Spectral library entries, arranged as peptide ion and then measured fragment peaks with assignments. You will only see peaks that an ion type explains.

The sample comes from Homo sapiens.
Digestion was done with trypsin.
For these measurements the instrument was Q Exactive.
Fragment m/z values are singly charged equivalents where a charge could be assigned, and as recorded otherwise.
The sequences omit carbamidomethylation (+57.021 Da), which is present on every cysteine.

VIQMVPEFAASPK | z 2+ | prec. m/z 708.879
101.071:24 "Imm-Q"
102.055:4 "Imm-E"
120.081:21 "Imm-F"
129.102:4 "y1-18"
130.086:5 "y1-17"
147.113:6 "y1"
185.164:31 "a2"
199.107:3 "internal-PE-28"
213.159:12 "b2"
227.102:10 "internal-PE"
231.114:7 "internal-MV"
232.111:5 "internal-QM-28"
242.149:10 "internal-IQ"
244.164:10 "y2"
260.105:10 "internal-QM"
331.199:9 "y3"
341.217:40 "b3"
359.174:11 "internal-QMV"
373.190:5 "internal-IQM"
374.170:8 "internal-PEF"
444.263:2 "a4"
445.207:7 "internal-PEFA"
472.260:12 "b4"
516.241:10 "internal-PEFAA"
603.275:11 "internal-PEFAAS"
620.338:8 "y6"
731.365:12 "y7-18"
749.387:2 "y7"
828.425:5 "y8-18"
846.433:100 "y8"
945.503:18 "y9"
1076.539:19 "y10"
1186.586:11 "y11-18"
1187.573:8 "y11-17"
1204.609:4 "y11"
Probability: 99%

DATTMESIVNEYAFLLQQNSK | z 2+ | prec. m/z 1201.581
348.185:21 "y3"
371.153:94 "b4-18"
476.243:42 "y4"
520.199:25 "b5"
587.276:71 "y5-17"
604.300:87 "y5"
717.383:100 "y6"
830.466:28 "y7"
977.536:73 "y8"
1048.566:34 "y9"
1553.783:32 "y13"
Probability: 99%